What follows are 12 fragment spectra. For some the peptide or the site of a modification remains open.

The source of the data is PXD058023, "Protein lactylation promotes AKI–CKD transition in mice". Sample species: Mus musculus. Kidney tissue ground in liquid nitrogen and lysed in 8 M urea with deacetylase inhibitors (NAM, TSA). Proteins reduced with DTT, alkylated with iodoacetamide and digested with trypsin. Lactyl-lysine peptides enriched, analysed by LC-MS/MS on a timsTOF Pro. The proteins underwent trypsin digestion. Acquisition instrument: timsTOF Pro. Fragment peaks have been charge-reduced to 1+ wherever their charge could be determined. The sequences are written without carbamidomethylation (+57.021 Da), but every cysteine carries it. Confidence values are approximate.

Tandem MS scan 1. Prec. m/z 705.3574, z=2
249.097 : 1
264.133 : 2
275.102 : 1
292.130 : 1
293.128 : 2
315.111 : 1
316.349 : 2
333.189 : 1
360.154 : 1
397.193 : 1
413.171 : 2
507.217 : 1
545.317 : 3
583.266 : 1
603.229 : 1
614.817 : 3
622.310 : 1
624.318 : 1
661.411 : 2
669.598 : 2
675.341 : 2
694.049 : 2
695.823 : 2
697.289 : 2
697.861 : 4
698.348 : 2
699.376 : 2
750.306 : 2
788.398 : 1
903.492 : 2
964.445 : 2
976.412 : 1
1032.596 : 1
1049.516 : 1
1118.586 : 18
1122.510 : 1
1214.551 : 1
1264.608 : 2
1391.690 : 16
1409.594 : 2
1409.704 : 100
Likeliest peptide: YQSQNEK[+86.0368]LWK
ID confidence: fairly confident
Formula: C64H96N16O20 | Calculated mass: 1408.6987 Da | Species: Mus musculus
Ion assignments:
264.133 → a2
275.102 → b2-NH3
292.130 → b2
333.189 → y2
507.217 → b4
614.817 → y9-H2O^2
750.306 → b6
903.492 → y6
964.445 → b7
1118.586 → y8
1409.704 → p

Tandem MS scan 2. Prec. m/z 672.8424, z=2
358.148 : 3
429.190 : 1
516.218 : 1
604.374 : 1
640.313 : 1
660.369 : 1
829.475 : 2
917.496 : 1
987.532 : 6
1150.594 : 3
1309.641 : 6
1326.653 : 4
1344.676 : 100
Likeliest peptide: GHYASPEIK[+86.0368]EK
ID confidence: tentative
Ion assignments:
358.148 → b3
429.190 → b4
516.218 → b5
987.532 → y8
1150.594 → y9
1344.676 → p

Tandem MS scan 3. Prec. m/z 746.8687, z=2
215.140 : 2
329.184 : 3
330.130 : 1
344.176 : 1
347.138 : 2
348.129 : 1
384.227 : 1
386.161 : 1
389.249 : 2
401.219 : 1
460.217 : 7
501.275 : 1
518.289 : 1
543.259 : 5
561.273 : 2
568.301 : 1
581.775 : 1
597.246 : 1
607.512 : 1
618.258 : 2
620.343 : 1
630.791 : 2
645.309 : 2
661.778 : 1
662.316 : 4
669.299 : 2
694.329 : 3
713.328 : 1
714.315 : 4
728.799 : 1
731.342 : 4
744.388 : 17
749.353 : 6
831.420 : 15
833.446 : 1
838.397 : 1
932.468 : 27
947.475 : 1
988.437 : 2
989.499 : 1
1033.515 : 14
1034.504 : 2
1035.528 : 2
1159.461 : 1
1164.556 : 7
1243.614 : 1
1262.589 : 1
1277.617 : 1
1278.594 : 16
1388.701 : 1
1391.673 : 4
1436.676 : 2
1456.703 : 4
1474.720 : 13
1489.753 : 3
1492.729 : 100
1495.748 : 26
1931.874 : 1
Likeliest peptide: TLNMTTSPEEK[+86.0368]R
ID confidence: fairly confident
Formula: C61H105N17O24S | Calculated mass: 1491.7239 Da | Species: Mus musculus
Ion assignments:
215.140 → b2
329.184 → b3
347.138 → int(NMT)
389.249 → y2
460.217 → b4
501.275 → y3-NH3
518.289 → y3
543.259 → b5-H2O
561.273 → b5
630.791 → y10-H2O^2
662.316 → b6
731.342 → b7-H2O
744.388 → y5
749.353 → b7
831.420 → y6
932.468 → y7
1033.515 → y8
1164.556 → y9
1278.594 → y10
1391.673 → y11
1492.729 → p

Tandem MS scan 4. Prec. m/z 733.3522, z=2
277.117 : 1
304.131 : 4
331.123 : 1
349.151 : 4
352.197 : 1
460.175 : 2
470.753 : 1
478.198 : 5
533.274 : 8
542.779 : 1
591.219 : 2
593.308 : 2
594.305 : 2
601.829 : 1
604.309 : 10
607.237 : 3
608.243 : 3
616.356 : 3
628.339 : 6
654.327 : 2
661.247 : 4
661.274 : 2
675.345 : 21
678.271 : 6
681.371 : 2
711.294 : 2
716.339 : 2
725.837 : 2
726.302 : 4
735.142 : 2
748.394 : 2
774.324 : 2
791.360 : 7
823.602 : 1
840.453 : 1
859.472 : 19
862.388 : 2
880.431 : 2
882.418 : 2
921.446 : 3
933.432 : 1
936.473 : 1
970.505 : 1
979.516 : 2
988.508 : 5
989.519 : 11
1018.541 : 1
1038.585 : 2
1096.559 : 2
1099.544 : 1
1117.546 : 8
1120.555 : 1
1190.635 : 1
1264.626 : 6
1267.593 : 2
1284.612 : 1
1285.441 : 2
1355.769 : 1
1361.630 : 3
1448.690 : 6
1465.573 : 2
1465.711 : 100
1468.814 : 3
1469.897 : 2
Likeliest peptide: SNFEEALAAHK[+86.0368]Y
ID confidence: fairly confident
Formula: C66H96N16O22 | Calculated mass: 1464.6885 Da | Species: Mus musculus
Ion assignments:
349.151 → b3
460.175 → b4-H2O
478.198 → b4
533.274 → y3
604.309 → y4
607.237 → b5
661.247 → b6-NH3
675.345 → y5
678.271 → b6
774.324 → b7-NH3
791.360 → b7
859.472 → y7
862.388 → b8
933.432 → b9
970.505 → y8-H2O
988.508 → y8
1099.544 → y9-H2O
1117.546 → y9
1264.626 → y10
1267.593 → b11-NH3
1284.612 → b11
1361.630 → y11-NH3

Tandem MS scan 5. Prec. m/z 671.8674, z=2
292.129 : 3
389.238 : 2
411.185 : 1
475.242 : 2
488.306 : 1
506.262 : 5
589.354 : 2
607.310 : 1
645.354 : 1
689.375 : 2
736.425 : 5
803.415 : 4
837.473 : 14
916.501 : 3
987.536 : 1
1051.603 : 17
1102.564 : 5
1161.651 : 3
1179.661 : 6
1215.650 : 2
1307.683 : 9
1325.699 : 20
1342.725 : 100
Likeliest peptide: YQK[+86.0368]TFTVIEK
ID confidence: fairly confident
Formula: C63H99N13O19 | Calculated mass: 1341.7180 Da | Species: Mus musculus
Ion assignments:
292.129 → b2
389.238 → y3
488.306 → y4
506.262 → b3
589.354 → y5
607.310 → b4
736.425 → y6
837.473 → y7
1051.603 → y8
1161.651 → y9-H2O
1179.661 → y9
1342.725 → p

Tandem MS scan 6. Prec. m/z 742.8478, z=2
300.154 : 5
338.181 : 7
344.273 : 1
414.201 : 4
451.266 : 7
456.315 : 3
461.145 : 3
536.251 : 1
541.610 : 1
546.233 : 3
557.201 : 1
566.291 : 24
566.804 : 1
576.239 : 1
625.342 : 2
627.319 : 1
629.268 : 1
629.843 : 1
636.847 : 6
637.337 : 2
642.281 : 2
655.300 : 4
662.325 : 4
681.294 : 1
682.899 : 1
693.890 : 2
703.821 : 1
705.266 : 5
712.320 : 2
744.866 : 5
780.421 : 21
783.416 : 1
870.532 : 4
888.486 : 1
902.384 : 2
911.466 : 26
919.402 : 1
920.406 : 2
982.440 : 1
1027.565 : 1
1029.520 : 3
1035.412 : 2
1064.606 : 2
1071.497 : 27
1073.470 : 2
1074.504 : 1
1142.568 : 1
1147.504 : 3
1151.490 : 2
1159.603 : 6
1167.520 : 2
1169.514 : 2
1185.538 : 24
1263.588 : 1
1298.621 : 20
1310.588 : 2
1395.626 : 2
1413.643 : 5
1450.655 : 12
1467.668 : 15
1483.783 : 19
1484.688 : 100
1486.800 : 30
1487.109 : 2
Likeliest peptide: ADLNCMK[+86.0368]DLYR
ID confidence: fairly confident
Formula: C62H101N17O21S2 | Calculated mass: 1483.6799 Da | Species: Mus musculus
Ion assignments:
300.154 → b3
338.181 → y2
414.201 → b4
451.266 → y3
536.251 → y7^2
557.201 → b5-NH3
566.291 → y4
705.266 → b6
780.421 → y5
902.384 → b7-NH3
911.466 → y6
919.402 → b7
1071.497 → y7
1147.504 → b9
1167.520 → y8-H2O
1185.538 → y8
1298.621 → y9
1310.588 → b10
1395.626 → y10-H2O
1413.643 → y10
1484.688 → p

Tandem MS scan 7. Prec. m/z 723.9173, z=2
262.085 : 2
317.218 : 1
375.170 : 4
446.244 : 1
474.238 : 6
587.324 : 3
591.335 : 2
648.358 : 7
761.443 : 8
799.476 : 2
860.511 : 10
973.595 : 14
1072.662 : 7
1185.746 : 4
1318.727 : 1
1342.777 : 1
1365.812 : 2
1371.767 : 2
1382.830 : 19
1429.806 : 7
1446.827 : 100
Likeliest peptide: NM[+15.9949]IVIVLGHHLGK
ID confidence: confident
Formula: C65H111N19O16S | Calculated mass: 1445.8177 Da
Ion assignments:
262.085 → b2
317.218 → y3
375.170 → b3
446.244 → a4
474.238 → b4
587.324 → b5
591.335 → y5
648.358 → y6
761.443 → y7
799.476 → b7
860.511 → y8
973.595 → y9
1072.662 → y10
1185.746 → y11
1446.827 → p

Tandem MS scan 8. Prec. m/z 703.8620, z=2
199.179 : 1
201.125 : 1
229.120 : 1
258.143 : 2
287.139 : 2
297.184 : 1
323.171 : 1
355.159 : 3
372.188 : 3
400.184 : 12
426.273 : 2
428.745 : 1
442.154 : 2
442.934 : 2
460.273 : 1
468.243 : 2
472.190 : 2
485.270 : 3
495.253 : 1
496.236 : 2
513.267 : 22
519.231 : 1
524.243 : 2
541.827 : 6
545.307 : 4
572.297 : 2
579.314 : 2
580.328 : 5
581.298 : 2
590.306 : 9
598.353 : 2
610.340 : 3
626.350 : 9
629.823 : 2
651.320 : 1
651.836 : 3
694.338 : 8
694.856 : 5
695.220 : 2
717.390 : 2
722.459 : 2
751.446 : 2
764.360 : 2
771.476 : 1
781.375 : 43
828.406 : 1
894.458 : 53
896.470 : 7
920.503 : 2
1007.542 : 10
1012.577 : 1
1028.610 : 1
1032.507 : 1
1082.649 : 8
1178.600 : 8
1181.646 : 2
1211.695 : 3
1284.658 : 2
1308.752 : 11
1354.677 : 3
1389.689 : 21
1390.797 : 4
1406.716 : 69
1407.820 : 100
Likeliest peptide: DIGNIISDAM[+15.9949]K[+86.0368]K
ID confidence: leaning
Runners-up: DIGNIISDAM[+15.9949]KK[+86.0368] - doubtful
Same sequence; the site is what is uncertain.
Species: Mus musculus
Ion assignments (top candidate):
201.125 → a2
229.120 → b2
258.143 → a3
372.188 → a4
400.184 → b4
485.270 → a5
495.253 → b5-H2O
496.236 → b5-NH3
513.267 → b5
579.314 → y4
581.298 → y10-NH3^2
598.353 → a6
626.350 → b6
694.338 → y5
694.856 → p-H2O^2
781.375 → y6
828.406 → b8
894.458 → y7
1007.542 → y8
1178.600 → y10
1406.716 → p

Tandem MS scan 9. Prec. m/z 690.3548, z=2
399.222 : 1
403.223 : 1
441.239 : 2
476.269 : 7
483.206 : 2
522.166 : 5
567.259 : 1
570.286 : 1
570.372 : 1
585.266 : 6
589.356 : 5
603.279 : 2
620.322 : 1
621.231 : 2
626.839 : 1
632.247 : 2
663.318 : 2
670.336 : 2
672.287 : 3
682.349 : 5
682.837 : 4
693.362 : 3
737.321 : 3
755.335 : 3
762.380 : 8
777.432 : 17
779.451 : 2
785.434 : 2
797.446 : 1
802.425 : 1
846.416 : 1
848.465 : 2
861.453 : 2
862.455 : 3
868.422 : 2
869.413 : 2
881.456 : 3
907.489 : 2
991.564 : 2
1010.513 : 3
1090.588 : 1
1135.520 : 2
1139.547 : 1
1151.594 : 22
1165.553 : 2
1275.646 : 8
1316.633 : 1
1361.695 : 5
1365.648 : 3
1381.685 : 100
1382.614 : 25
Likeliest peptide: EVCK[+86.0368]STISEIK
ID confidence: fairly confident
Formula: C58H102N14O22S | Calculated mass: 1378.7014 Da | Species: Mus musculus
Ion assignments:
476.269 → y4
585.266 → b4-H2O
589.356 → y5
603.279 → b4
777.432 → y7
991.564 → y8
1151.594 → y9

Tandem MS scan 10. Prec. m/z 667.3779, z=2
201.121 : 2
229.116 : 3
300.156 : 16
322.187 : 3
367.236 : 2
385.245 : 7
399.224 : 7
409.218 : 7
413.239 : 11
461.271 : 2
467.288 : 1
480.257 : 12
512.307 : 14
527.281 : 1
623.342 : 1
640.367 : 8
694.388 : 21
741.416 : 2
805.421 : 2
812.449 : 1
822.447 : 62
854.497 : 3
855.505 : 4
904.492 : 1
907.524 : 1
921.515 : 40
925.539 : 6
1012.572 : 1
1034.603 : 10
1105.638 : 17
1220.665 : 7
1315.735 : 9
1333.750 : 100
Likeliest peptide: IDALVQK[+86.0368]ASFR
ID confidence: fairly confident
Formula: C60H100N16O18 | Calculated mass: 1332.7402 Da | Species: Mus musculus
Ion assignments:
201.121 → a2
229.116 → b2
300.156 → b3
322.187 → y2
385.245 → a4
399.224 → int(DALV)
409.218 → y3
413.239 → b4
480.257 → y4
512.307 → b5
623.342 → b6-NH3
640.367 → b6
694.388 → y5
805.421 → y6-NH3
822.447 → y6
854.497 → b7
904.492 → y7-NH3
907.524 → b8-H2O
921.515 → y7
925.539 → b8
1012.572 → b9
1034.603 → y8
1105.638 → y9
1220.665 → y10
1333.750 → p

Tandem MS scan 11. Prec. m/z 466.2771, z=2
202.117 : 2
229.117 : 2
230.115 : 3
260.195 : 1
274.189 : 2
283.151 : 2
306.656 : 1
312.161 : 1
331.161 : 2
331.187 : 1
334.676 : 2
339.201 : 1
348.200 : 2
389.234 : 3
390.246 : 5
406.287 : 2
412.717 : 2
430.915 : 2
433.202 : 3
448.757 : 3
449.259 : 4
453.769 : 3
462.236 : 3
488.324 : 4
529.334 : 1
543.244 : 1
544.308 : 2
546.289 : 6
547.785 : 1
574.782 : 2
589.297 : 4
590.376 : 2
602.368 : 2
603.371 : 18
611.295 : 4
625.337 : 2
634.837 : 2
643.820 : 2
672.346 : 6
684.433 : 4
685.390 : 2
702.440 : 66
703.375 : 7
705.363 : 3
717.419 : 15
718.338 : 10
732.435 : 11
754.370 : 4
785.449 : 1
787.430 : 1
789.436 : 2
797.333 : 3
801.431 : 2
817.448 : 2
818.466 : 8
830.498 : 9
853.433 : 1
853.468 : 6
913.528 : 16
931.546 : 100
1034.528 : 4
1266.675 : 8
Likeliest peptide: TQVK[+86.0368]ELK
ID confidence: fairly confident
Formula: C41H74N10O14 | Calculated mass: 930.5386 Da | Species: Mus musculus
Ion assignments:
202.117 → a2
230.115 → b2
260.195 → y2
312.161 → b3-NH3
389.234 → y3
603.371 → y4
672.346 → b5
684.433 → y5-H2O
702.440 → y5
785.449 → b6
830.498 → y6
931.546 → p

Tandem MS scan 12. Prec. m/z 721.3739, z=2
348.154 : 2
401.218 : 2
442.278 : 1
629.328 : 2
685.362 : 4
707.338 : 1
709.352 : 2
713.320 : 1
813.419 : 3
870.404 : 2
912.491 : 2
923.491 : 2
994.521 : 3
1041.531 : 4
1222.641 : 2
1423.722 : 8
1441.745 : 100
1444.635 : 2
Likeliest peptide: WK[+86.0368]EVQDQPGLR
ID confidence: tentative
Ion assignments:
401.218 → b2
442.278 → y4
629.328 → b4
685.362 → y6
813.419 → y7
912.491 → y8
1041.531 → y9
1441.745 → p